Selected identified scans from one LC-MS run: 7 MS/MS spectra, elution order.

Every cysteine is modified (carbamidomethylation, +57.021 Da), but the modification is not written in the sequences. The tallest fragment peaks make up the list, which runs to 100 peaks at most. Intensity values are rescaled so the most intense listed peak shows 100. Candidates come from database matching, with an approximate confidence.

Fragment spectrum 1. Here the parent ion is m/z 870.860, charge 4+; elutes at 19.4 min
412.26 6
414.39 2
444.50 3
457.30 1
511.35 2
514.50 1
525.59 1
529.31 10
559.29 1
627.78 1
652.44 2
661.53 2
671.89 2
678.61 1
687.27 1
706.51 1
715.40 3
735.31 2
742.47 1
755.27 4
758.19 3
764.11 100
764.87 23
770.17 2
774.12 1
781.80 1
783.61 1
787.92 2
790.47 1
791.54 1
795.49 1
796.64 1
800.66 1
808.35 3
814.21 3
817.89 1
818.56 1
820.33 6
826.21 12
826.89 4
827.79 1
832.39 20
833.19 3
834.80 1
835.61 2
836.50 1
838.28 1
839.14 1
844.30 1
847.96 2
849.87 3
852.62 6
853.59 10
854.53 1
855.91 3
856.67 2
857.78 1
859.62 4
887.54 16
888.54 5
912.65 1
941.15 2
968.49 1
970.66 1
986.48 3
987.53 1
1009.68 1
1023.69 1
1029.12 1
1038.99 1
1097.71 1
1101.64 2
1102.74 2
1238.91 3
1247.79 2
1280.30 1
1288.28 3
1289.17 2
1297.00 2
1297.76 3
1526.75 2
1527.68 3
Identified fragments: 887.54 y8+ | 444.50 y8++ | 986.48 y9+ +V | 1101.64 y10+ +D | 1247.79 b23++ | 832.39 b23+++ | 1297.00 b24++ +V | 764.11 b21-H2O+++ | 826.21 b23-H2O+++ | 888.54 y8+ isotope | 987.53 y9+ isotope
Match: ESTHDNHSDSSTHEEMDHSGSADVPEGLQESK isolated at M+1, 85%
Modified residues: none
Theoretical neutral mass: 3478.4087 Da
Intensity explained: 48%
Backbone bonds with an ion: 3 of 31
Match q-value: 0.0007
Protein match: Uncharacterized protein YdhK (ydhK, O05503)

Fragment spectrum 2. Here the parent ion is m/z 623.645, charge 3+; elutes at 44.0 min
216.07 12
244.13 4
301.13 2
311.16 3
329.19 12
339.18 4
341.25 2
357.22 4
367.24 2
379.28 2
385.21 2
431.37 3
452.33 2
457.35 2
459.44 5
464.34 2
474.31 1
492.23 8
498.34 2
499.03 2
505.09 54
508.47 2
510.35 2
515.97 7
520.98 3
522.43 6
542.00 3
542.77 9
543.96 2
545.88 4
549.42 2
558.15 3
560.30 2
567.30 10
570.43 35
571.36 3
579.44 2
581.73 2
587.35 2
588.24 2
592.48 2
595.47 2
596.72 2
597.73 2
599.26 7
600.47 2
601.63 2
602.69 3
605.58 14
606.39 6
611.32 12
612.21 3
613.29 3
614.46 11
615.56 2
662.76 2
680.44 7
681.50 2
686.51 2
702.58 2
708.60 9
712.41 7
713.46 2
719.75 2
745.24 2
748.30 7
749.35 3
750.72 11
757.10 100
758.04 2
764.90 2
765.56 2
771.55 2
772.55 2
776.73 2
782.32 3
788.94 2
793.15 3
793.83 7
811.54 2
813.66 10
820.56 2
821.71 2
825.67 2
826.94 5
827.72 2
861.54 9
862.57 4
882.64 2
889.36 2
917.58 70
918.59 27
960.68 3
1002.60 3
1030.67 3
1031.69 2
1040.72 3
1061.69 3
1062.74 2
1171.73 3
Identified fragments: 567.30 y5+ | 680.44 y6+ +I | 542.00 y9++ +RDM | 570.43 y10++ +G | 708.60 y12++ +YL | 757.10 y13++ +P | 505.09 y13+++ | 813.66 y14++ +L | 542.77 y14+++ | 244.13 b2+ +EN | 357.22 b3+ +L | 595.47 b10++ | 861.54 y15-H2O++ | 339.18 b3-H2O+ | 599.26 b5-H2O+ | 712.41 b6-H2O+ | 216.07 a2+ | 329.19 a3+ | 681.50 y6+ isotope | 713.46 b6-H2O+ isotope
Match: ENLPYLGRDMIN(deam)GTFK, 98%
Modified residues: deamidation on N12
Theoretical neutral mass: 1867.9138 Da
Intensity explained: 47%
Backbone bonds with an ion: 7 of 15
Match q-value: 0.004
Protein match: FMN-dependent NADH:quinone oxidoreductase 1 (azoR1, O35022)

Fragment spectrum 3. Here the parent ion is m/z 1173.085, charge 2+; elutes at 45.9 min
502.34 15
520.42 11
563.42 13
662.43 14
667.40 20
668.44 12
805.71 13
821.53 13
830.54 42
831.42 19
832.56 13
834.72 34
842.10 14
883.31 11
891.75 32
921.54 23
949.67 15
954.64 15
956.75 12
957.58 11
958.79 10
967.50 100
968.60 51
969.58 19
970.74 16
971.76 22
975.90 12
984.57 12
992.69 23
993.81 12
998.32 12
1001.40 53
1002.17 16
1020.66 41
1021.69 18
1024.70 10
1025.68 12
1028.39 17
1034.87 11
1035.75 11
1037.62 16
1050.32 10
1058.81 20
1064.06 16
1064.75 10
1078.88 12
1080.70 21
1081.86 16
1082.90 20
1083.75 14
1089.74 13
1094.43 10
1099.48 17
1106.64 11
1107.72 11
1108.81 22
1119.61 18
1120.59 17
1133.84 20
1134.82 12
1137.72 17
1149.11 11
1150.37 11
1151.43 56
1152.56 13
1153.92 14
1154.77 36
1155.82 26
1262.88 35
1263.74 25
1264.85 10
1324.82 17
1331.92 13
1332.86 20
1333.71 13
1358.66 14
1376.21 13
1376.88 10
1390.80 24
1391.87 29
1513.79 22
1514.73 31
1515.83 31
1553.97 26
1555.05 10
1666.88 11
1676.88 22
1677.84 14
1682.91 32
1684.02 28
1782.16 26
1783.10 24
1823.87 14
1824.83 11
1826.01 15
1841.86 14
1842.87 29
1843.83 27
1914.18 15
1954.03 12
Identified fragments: 563.42 y5+ | 662.43 y6+ +V | 954.64 y8+ +YE | 1082.90 y9+ +Q | 1324.82 y11+ +LE | 834.72 b8+ | 891.75 b9+ +G | 1020.66 b10+ +E | 1133.84 b11+ +L | 1262.88 b12+ +E | 1390.80 b13+ +Q | 1553.97 b14+ +Y | 1682.91 b15+ +E | 1782.16 b16+ +V | 1021.69 b10+ isotope | 1083.75 y9+ isotope | 1134.82 b11+ isotope | 1263.74 b12+ isotope | 1555.05 b14+ isotope | 1684.02 b15+ isotope | 1783.10 b16+ isotope
Match: TGITRSAFGELEQYEVMVDAK isolated at M+1, 99%
Modified residues: none
Theoretical neutral mass: 2343.1417 Da
Intensity explained: 25%
Backbone bonds with an ion: 9 of 20
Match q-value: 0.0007
Protein match: Uncharacterized protein YtzB (ytzB, O32065)

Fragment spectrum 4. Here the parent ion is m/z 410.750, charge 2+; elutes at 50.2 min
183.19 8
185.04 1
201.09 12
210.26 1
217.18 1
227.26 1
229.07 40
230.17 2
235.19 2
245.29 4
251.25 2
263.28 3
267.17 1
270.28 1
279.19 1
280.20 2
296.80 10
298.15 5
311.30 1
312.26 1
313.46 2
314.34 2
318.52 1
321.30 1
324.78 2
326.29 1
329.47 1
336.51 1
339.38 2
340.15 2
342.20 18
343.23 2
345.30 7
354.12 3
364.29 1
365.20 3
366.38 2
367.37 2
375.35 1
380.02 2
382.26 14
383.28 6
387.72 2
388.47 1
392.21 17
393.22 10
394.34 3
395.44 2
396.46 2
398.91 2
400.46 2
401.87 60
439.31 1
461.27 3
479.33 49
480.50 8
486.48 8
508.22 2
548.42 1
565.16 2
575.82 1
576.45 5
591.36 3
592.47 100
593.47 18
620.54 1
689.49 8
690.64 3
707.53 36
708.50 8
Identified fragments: 245.29 y2+ +LL | 382.26 y3+ +H | 479.33 y4+ +P | 592.47 y5+ +L | 296.80 y5++ | 707.53 y6+ +D | 229.07 b2+ +ID | 342.20 b3+ +L | 576.45 b5+ +PH | 201.09 a2+ | 401.87 precursor-H2O++ | 480.50 y4+ isotope | 593.47 y5+ isotope | 708.50 y6+ isotope
Match: IDLPHLL, 99%
Modified residues: none
Theoretical neutral mass: 819.4854 Da
Intensity explained: 72%
Backbone bonds with an ion: 5 of 6
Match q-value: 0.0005
Protein match: Quinolinate synthase (nadA, Q9KWZ1)

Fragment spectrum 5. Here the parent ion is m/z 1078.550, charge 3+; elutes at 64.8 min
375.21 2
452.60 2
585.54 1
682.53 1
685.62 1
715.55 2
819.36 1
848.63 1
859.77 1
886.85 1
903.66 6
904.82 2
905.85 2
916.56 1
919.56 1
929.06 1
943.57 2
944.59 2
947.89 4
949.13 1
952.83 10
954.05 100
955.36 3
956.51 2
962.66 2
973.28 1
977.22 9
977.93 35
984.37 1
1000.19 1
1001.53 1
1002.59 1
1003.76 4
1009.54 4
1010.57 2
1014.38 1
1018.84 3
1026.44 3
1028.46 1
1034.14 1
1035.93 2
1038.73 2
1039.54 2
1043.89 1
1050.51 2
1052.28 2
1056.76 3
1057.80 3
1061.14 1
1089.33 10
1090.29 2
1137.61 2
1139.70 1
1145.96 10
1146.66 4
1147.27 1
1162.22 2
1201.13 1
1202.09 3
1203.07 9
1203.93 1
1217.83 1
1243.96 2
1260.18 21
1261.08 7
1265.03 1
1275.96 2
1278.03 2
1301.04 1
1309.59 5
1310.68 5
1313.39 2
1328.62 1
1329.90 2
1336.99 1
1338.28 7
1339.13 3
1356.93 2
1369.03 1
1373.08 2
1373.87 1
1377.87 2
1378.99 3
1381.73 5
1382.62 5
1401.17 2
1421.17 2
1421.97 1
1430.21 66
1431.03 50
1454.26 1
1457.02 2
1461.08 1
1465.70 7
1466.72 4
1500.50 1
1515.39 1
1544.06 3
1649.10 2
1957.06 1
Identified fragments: 903.66 y8+ | 452.60 y8++ | 1018.84 y9+ +D | 952.83 y17++ | 1009.54 y18++ +I | 1089.33 y19++ +C | 1145.96 y20++ +I | 1203.07 y21++ +L | 1260.18 y22++ +D | 1338.28 y24++ +GV | 1381.73 y25++ +S | 1430.21 y26++ +P | 954.05 y26+++ | 977.93 y27+++ +A | 375.21 b4+ | 715.55 b8+ | 943.57 b10+ +DL | 1056.76 b11+ +I | 1329.90 b13+ +CI | 1052.28 b20++ | 1457.02 y27-H2O++ | 904.82 y8+ isotope
Match: GFVAPSGVDLICIPAFTDIQ(deam)IDGEERTAIK, 90%
Modified residues: deamidation on Q20
Theoretical neutral mass: 3232.6326 Da
Intensity explained: 59%
Backbone bonds with an ion: 13 of 29
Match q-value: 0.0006
Protein match: Stage V sporulation protein S (spoVS, P45693)

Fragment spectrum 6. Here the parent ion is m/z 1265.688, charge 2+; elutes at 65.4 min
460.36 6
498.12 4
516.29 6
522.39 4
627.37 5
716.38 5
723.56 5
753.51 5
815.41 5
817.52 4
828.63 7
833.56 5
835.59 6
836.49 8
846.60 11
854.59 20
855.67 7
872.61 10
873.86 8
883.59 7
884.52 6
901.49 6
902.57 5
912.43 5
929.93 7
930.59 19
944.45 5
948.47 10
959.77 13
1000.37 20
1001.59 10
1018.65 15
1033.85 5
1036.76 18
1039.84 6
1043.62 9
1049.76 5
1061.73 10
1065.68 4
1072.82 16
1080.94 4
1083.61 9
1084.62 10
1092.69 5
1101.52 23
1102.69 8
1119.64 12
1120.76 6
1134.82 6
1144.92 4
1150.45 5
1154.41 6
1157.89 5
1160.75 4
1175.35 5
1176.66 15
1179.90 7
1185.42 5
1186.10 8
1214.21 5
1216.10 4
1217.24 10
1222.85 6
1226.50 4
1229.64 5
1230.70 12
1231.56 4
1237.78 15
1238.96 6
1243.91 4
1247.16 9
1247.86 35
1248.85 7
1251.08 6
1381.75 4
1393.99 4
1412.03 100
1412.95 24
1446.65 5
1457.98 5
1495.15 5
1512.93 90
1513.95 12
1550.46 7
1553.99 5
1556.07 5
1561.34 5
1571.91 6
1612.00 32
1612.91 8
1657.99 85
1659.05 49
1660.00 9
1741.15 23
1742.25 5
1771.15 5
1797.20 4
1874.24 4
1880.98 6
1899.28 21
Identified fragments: 460.36 y4+ | 846.60 y8+ | 959.77 y9+ +L | 1072.82 y10+ +L | 1412.03 y13+ +PEL | 1512.93 y14+ +T | 1612.00 y15+ +V | 1741.15 y16+ +E | 1899.28 y18+ +GT | 1018.65 b10+ | 1119.64 b11+ +T | 1571.91 b15+ | 828.63 y8-H2O+ | 1393.99 y13-H2O+ | 901.49 b9-H2O+ | 1101.52 b11-H2O+ | 1553.99 b15-H2O+ | 1120.76 b11+ isotope | 1412.95 y13+ isotope | 1513.95 y14+ isotope | 1612.91 y15+ isotope | 1742.25 y16+ isotope
Match: LNGFAEGTEVTPELLLETGVISKL, 99%
Modified residues: none
Theoretical neutral mass: 2529.3578 Da
Intensity explained: 39%
Backbone bonds with an ion: 9 of 23
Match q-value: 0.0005
Protein match: Large ribosomal subunit protein uL15 (rplO, P19946)

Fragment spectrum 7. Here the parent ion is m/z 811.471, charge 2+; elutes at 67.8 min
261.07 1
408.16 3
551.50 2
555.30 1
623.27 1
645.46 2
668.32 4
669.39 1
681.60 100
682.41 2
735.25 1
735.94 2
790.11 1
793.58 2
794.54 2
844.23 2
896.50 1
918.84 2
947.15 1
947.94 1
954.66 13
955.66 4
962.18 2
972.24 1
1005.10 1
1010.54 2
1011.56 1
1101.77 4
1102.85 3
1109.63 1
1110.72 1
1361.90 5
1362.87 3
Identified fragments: 954.66 y10+ | 1101.77 y11+ +F | 551.50 y11++ | 1361.90 y13+ +PY | 681.60 y13++ | 668.32 b5+ | 669.39 b5+ isotope | 955.66 y10+ isotope | 1102.85 y11+ isotope | 1362.87 y13+ isotope
Match: FIPYFPLVSGLLAGK, 85%
Modified residues: none
Theoretical neutral mass: 1620.9280 Da
Intensity explained: 80%
Backbone bonds with an ion: 3 of 14
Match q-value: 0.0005
Protein match: Aldo-keto reductase IolS (iolS, P46336)

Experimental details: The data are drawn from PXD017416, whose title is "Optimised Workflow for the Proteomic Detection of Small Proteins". The sample under study is from Bacillus subtilis subsp. subtilis str. 168. The proteins had been digested by trypsin. Dissociation method: CID. Low-resolution MS/MS; allow 0.5 m/z on fragment masses.